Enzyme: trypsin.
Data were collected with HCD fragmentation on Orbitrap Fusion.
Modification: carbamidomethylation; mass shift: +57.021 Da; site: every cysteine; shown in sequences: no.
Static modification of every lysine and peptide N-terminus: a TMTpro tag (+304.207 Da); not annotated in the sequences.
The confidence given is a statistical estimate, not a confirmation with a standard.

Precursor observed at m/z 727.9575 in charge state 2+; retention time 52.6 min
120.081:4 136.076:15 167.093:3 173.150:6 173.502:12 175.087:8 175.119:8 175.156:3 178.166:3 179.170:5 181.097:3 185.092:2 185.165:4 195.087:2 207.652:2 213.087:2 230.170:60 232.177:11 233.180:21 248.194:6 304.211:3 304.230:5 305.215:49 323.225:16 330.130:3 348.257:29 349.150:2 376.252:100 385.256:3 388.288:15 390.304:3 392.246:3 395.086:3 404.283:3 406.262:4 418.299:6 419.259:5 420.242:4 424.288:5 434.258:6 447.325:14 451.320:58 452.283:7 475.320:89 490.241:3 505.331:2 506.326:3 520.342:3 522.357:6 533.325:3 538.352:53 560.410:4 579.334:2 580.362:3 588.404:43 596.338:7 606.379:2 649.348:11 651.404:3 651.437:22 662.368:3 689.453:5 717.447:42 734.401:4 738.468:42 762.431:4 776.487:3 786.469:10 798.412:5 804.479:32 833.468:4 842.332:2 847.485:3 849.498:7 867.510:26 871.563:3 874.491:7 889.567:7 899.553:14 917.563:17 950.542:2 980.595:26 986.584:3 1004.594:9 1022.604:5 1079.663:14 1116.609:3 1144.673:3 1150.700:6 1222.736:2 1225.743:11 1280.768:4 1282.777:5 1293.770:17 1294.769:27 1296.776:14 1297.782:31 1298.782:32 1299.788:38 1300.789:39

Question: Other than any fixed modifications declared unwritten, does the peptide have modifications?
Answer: No.

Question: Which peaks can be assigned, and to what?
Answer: y1 +K = 451.320, y2 +S = 538.352, y3 +L = 651.437, y4 +S = 738.468, y5 +E = 867.510, y5++ = 434.258, y6 +I = 980.595, y7 +V = 1079.663, b1 +A = 376.252, b2 +V = 475.320, b3 +I = 588.404, b4 +E = 717.447, b5 +S = 804.479, b6 +L = 917.563, b7 +S = 1004.594, y2-H2O = 520.342, y5-H2O = 849.498, b5-H2O = 786.469, b6-H2O = 899.553, b7-H2O = 986.584, a1 = 348.257, a2 = 447.325, a3 = 560.410, a4 = 689.453, a5 = 776.487, a6 = 889.567, cleaved tag = 305.215

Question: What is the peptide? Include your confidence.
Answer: AVIESLSK
ID confidence: secure, 99%

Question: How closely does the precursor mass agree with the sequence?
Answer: Theoretical m/z 727.9573; mass error +0.2 ppm.

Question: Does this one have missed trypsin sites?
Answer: No site was missed.

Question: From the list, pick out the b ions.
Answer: b1, b2, b3, b4, b5, b6 and b7.

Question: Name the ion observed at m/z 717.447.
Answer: At m/z 717.447: b4, corresponding to the first 4 residues (AVIE), charge 1+.